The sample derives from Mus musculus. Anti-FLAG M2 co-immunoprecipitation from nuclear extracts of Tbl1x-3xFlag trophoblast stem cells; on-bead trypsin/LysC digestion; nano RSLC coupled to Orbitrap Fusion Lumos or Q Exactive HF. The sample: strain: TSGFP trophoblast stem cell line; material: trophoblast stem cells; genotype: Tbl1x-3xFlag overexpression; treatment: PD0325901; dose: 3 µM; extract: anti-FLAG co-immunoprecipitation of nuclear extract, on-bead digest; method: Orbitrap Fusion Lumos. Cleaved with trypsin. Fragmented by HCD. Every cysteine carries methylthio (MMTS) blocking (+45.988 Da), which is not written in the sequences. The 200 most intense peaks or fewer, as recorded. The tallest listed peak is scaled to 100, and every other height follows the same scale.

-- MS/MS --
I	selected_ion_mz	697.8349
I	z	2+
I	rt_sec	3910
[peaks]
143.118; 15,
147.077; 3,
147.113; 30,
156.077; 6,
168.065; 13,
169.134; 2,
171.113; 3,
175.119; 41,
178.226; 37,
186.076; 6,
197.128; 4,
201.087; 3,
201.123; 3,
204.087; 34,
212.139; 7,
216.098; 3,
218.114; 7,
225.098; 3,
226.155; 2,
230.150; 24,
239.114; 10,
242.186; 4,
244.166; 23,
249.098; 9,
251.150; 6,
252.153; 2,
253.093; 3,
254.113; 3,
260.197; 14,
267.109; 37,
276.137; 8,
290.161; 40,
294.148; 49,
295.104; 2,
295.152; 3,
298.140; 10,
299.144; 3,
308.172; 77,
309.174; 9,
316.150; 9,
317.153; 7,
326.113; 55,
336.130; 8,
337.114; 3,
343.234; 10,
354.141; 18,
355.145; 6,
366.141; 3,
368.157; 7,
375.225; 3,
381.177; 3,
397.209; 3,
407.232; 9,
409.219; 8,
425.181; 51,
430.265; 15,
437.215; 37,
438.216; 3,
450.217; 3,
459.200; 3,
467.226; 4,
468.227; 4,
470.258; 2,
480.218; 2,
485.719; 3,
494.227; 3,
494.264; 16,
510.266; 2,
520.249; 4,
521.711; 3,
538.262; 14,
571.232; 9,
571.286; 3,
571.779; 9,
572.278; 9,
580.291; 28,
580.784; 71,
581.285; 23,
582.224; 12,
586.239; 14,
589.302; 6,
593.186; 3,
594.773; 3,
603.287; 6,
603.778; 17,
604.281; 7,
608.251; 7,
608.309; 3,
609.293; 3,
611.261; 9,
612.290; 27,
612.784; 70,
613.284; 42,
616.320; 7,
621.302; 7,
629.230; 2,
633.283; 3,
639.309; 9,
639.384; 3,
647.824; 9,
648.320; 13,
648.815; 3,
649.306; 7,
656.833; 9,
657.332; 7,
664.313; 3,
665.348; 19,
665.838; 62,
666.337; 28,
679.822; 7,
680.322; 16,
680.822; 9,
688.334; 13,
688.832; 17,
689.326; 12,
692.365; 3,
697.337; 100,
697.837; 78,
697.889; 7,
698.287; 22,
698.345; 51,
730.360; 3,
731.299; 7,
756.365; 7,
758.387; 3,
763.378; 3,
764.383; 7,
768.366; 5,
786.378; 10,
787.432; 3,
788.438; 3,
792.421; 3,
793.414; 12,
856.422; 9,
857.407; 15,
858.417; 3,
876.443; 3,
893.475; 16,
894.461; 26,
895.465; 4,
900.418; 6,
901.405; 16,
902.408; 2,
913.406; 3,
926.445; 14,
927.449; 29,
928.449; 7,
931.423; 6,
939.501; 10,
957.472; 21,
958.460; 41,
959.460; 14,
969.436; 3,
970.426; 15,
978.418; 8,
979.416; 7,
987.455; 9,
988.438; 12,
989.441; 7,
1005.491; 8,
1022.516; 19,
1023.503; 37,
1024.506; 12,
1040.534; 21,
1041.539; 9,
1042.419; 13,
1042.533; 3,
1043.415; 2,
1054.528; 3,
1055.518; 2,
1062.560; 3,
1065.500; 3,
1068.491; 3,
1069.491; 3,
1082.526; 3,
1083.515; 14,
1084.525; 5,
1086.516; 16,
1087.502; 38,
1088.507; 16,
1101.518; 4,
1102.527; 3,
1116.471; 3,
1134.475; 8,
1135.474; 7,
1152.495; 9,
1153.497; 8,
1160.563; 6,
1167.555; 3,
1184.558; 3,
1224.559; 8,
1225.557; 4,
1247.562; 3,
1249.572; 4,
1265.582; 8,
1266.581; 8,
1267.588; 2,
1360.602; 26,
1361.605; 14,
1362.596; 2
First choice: GIHETTFN(deam)SIM(ox)K, 0.99
Modifications: deamidation on N8 and oxidation on M11 | Monoisotopic mass: 1393.6548 Da | Precursor mass error: +0.3 ppm | Matched intensity: 49% | Bonds covered: 10 of 11 | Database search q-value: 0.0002 | Observed mass: 1393.655 Da
Peak labels:
143.118 a2
147.113 y1
171.113 b2
230.150 y2-CH4SO
276.137 y2-H2O
290.161 b3-H2O
294.148 y2
295.152 y2 iso1
298.140 int(N(deam)SI-H2O)
299.144 int(N(deam)SI-H2O) iso1
308.172 b3
309.174 b3 iso1
316.150 int(N(deam)SI)
343.234 y3-CH4SO
368.157 int(HET)
407.232 y3
409.219 a4
430.265 y4-CH4SO
437.215 b4
438.216 b4 iso1
485.719 b9-H2O 2+
494.264 y4
510.266 a5
520.249 b5-H2O
538.262 b5
580.784 y10-CH4SO 2+
581.285 y10-CH4SO 2+ iso1
603.778 y10-H2O 2+
604.281 y10-H2O 2+ iso1
609.293 y5
612.784 y10 2+
613.284 y10 2+ iso1
621.302 b6-H2O
639.309 b6
665.838 prec-CH4SO 2+
666.337 prec-CH4SO 2+ iso1
688.832 prec-H2O 2+
692.365 y6-CH4SO
697.837 prec 2+
698.345 prec 2+ iso1
756.365 y6
758.387 a7
768.366 b7-H2O
786.378 b7
793.414 y7-CH4SO
857.407 y7
858.417 y7 iso1
894.461 y8-CH4SO
895.465 y8-CH4SO iso1
901.405 b8
902.408 b8 iso1
958.460 y8
959.460 y8 iso1
970.426 b9-H2O
988.438 b9
989.441 b9 iso1
1023.503 y9-CH4SO
1024.506 y9-CH4SO iso1
1069.491 y9-H2O
1083.515 b10-H2O
1084.525 b10-H2O iso1
1087.502 y9
1088.507 y9 iso1
1101.518 b10
1102.527 b10 iso1
1160.563 y10-CH4SO
1184.558 b11-CH4SO
1224.559 y10
1225.557 y10 iso1